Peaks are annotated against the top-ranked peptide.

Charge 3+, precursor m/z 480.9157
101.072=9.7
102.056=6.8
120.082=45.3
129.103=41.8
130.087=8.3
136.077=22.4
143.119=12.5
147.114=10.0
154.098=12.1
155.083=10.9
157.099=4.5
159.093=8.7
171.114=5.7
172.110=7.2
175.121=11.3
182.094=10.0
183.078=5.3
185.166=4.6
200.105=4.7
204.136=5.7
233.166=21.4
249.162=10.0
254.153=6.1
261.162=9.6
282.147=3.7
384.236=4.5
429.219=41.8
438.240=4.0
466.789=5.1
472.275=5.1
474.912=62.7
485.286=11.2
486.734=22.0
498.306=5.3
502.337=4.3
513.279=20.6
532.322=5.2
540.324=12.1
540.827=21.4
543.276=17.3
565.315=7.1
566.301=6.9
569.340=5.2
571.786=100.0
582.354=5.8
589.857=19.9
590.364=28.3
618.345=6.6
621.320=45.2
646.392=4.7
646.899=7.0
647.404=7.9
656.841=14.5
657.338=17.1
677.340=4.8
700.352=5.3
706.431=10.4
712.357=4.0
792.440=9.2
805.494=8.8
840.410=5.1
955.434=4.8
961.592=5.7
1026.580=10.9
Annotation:
  175.121 y_1 +R
  429.219 y_6++
  486.734 y_7++ +D
  543.276 y_8++ +I
  571.786 y_9++ +G
  621.320 y_10++ +V
  656.841 y_11++ +A
  200.105 b_2 +QA
  677.340 y_5-NH3
  840.410 y_6-NH3
  955.434 y_7-NH3
  182.094 b_2-H2O
  183.078 b_2-NH3
  282.147 b_3-NH3
  566.301 b_6-H2O
  101.072 a_1
  172.110 a_2
  474.912 prec-H2O+++
  129.103 internal VG-CO
  143.119 internal AV-CO
  157.099 internal VG
  171.114 internal AV
  102.056 imm(E)
  120.082 imm(F)
  136.077 imm(Y)
  657.338 y_11++ 13C
Best match: QAVGIDYSRFER
How sure: 99%
Modified residues: none
Formula: C63H97N19O20
Error: +6.6 ppm
Share of listed intensity explained: 60%
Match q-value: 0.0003
Source protein: Threonine synthase (DEACI_0848, A0A8S0XAP4)
Position in protein: 20-31
Species: Acididesulfobacillus acetoxydans
Neutral mass: 1439.725 Da

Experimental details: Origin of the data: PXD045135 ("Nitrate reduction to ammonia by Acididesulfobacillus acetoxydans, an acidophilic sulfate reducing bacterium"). Sample origin: Acididesulfobacillus acetoxydans. Conditions of this sample: strain: DSM 29876; material: cells; medium: anoxic basal medium with glycerol and yeast extract; time: mid-exponential phase; treatment: nitrate as electron acceptor (20 mM nitrate). The protein sample was treated with trypsin for digestion. How were the spectra acquired? On Orbitrap Exploris 480, using HCD.